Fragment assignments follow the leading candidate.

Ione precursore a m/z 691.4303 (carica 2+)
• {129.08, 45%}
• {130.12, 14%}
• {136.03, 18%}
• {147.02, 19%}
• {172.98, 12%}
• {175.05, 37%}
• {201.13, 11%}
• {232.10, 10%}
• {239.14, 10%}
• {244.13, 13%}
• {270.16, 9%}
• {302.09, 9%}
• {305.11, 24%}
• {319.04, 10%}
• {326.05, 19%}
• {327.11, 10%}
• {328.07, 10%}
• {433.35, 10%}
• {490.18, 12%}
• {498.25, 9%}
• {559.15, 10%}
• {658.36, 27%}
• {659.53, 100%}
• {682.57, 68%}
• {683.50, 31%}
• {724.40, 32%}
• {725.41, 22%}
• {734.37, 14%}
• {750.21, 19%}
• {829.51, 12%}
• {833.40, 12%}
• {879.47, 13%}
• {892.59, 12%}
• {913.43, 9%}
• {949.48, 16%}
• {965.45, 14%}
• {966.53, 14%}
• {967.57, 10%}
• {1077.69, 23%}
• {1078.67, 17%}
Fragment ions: y1 = 147.02, y3 = 305.11, y4 = 433.35, y5 = 490.18, y7 = 658.36, b4 = 498.25, b6 = 724.40, b8 = 892.59, b9 = 949.48, b10 = 1077.69, y1-H2O = 129.08, b2-NH3 = 239.14, prec-H2O++ = 682.57, b10 isotope = 1078.67
Proposed peptide: VRLEILPAGKGTK - very high
Error: +0.6 ppm
Share of listed intensity explained: 41%
Backbone bonds with an ion: 6 of 12
Neutral mass: 1380.846 Da

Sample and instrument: The peptides come from proteins digested with trypsin. The fragmentation method was HCD, and the measurements were made on Orbitrap Fusion. MS2 resolution: low (0.5 m/z tolerance).